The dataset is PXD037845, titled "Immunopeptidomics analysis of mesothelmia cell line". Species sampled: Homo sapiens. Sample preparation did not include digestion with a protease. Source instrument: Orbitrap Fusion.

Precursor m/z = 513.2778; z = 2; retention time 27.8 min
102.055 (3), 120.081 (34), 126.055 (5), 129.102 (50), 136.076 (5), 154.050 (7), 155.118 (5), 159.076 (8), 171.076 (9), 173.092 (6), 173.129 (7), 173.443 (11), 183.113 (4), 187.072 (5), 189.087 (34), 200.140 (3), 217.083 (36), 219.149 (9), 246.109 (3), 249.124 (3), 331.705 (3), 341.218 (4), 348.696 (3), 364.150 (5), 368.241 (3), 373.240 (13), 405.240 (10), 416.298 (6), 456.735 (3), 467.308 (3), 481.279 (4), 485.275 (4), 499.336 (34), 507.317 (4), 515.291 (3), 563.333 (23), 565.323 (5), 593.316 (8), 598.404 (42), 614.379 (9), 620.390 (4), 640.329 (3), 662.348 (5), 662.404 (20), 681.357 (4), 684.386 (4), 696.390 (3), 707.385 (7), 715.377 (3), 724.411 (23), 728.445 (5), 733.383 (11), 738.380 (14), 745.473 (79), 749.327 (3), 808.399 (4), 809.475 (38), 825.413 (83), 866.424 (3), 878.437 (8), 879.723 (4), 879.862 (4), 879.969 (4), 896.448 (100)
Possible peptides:
#1 SEFVM[Oxidation]RKI (0.99)
Modified residues: oxidation on M5
Chemical formula: C45H76N12O13S
Precursor mass error: +3.4 ppm
Bonds covered: 4 of 7
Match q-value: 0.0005
Species: Homo sapiens
Neutral mass: 1024.541 Da
Order not fixed by the main ion series: S1-E2, R6-I8
Fragment assignments: 102.055 = imm(E), 120.081 = imm(F), 189.087 = a(2), 217.083 = b(2), 331.705 = y(5)(2+), 364.150 = b(3), 373.240 = y(6)-CH4SO(2+), 405.240 = y(6)(2+), 416.298 = y(3), 481.279 = prec-CH4SO(2+), 499.336 = y(4)-CH4SO, 563.333 = y(4), 598.404 = y(5)-CH4SO, 662.404 = y(5), 745.473 = y(6)-CH4SO, 749.327 = b(6)-NH3, 809.475 = y(6)